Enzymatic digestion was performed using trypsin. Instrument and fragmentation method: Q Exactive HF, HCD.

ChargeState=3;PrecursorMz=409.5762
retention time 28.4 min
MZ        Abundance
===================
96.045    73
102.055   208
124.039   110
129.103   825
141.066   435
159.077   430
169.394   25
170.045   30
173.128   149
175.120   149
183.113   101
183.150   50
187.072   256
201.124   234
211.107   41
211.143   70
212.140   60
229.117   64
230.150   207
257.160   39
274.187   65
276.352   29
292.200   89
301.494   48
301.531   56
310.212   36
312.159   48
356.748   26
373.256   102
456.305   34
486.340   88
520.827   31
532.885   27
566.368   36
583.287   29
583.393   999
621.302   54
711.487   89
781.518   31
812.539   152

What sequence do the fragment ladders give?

A neutral mass of 1225.707 Da follows from the precursor at m/z 409.5762 with charge 3+.

Starting from water plus a proton (19.018), the y series reads from the C-terminus:
y1 175.120: +156.102 = R
y2 274.187: +99.067 = V
y3 373.256: +99.069 = V
y4 486.340: +113.084 = L/I
y5 583.393: +97.053 = P
y6 711.487: +128.094 = K
y7 812.539: +101.052 = T
Gap between the last y ion and the whole peptide (MH+): 414.18 = unidentified residues

Together the steps give [414.18]TKPLVVR, with each open stretch written as its mass. L stands for leucine or isoleucine, which have the same mass.

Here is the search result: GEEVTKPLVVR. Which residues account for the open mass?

Gap 414.18 -> GEEV (414.175)
The peptide's calculated mass is 1225.703 Da.

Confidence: confident
Peak identities:
imm E 102.055
a2 159.077
internal VT-CO 173.128
y1 175.120
internal VT-H2O 183.113
internal PL-CO 183.150
b2 187.072
internal VT 201.124
internal EV-H2O 211.107
internal PL 211.143
internal TK-H2O 212.140
internal EV 229.117
internal TK 230.150
y2-NH3 257.160
y2 274.187
y5++ 292.200
internal PLV 310.212
y3 373.256
y8++ 456.305
y4 486.340
y9++ 520.827
y5-NH3 566.368
y5 583.393
y6 711.487
y7 812.539